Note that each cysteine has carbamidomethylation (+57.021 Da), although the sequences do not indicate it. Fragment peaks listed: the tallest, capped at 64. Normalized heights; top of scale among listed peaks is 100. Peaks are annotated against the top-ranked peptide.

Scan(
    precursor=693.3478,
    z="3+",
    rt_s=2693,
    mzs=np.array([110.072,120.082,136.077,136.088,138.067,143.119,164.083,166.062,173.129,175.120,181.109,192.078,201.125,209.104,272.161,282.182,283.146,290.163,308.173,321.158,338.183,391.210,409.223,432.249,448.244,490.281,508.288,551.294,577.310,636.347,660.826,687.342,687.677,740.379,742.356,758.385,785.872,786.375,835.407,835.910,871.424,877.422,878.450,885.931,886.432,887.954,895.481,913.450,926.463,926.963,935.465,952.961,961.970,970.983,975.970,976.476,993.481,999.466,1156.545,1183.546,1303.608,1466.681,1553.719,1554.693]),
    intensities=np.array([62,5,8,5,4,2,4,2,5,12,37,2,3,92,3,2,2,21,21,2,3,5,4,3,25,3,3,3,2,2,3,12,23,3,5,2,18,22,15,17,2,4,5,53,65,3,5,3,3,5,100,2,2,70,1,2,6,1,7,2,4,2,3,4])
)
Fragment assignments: 935.465 (y15(2+)) | 209.104 (b2) | 970.983 (y16(2+)) | 886.432 (y14(2+) iso1) | 110.072 (immonium H) | 885.931 (y14(2+)) | 181.109 (a2) | 448.244 (y7(2+)) | 687.677 (parent-18(3+) iso1) | 786.375 (y12(2+) iso1) | 290.163 (b3-18) | 308.173 (b3) | 785.872 (y12(2+)) | 835.910 (y13(2+) iso1) | 835.407 (y13(2+)) | 175.120 (y1) | 687.342 (parent-18(3+)) | 136.077 (immonium Y) | 1156.545 (y9-17) | 993.481 (y8-17) | 878.450 (y7-17) | 742.356 (y11(2+)) | 391.210 (b4-18) | 926.963 (y15-18(2+) iso1) | 895.481 (y7) | 120.082 (immonium F) | 173.129 (int VT-28) | 409.223 (b4) | 1303.608 (y10-17) | 877.422 (y14-17(2+)) | 1553.719 (y12-17) | 490.281 (b5-18) | 338.183 (y2) | 740.379 (b7-18) | 660.826 (y10(2+)) | 201.125 (int VT) | 926.463 (y15-18(2+)) | 272.161 (int AVT) | 508.288 (b5) | 551.294 (y4) | 321.158 (y2-17) | 577.310 (b6-18) | 1183.546 (b10) | 758.385 (b7) | 1466.681 (y11-17)
Potential peptides: {"HAVTVSYFYDSTRNVYR": "near certain"}
Modifications: none
Chemical formula: C94H136N26O28
Calculated mass: 2077.0017 Da
Precursor error: +9.5 ppm
Matched intensity: 94%
Cleavages seen: 11 of 16
Source protein: Homer protein homolog 1 (HOMER1, Q86YM7)
Protein positions: 30-46
Protein's organism: Homo sapiens
Stretches of unproven order: F8-D10, S11-R13, N14-V15

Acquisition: The sample was taken from Homo sapiens. enzyme=trypsin. For these spectra the fragmentation method was HCD.